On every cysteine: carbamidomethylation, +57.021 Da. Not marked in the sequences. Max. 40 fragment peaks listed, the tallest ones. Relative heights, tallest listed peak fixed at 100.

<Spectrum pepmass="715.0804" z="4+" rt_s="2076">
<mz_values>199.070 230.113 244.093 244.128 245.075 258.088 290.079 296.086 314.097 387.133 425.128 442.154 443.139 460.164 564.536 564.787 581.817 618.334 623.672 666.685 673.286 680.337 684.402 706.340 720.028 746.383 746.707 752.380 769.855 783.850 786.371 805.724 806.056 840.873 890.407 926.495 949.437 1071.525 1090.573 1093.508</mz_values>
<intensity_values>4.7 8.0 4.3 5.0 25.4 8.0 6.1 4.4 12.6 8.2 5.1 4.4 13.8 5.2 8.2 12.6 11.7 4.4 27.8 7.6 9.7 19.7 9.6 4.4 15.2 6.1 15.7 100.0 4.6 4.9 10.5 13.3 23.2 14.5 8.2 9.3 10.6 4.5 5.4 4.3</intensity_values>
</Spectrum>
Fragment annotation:
- y18+++, 752.380
- y15+++, 623.672
- internal DE, 245.075
- y19+++ 13C, 806.056
- y17+++, 720.028
- b4, 443.139
- y19+++, 805.724
- b3, 314.097
- y9++, 581.817
- y15-NH3++, 926.495
- internal ECP, 387.133
- internal CP, 258.088
- y16+++, 666.685
- internal EC, 290.079
- b4-H2O, 425.128
- b2, 199.070
- b3-H2O, 296.086
Candidate sequences:
1. (-17.03)-QSDECPCEPLQRPDRFNKEELAR (confidence 90%)
Modifications: cyclisation to pyroglutamate on the N-terminus; Theoretical neutral mass: 2856.2919 Da; Precursor error: +0.2 ppm; Intensity explained: 62%; Organism: Phaeodactylum tricornutum; Neutral mass: 2856.292 Da; Order not shown by the fragments: Q1-S2, P9-D14, R15-R23

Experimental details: Sample source (organism): Phaeodactylum tricornutum. Sample details: material: cells. Digestion of the proteins employed trypsin. The mass spectrometer was Q Exactive Plus.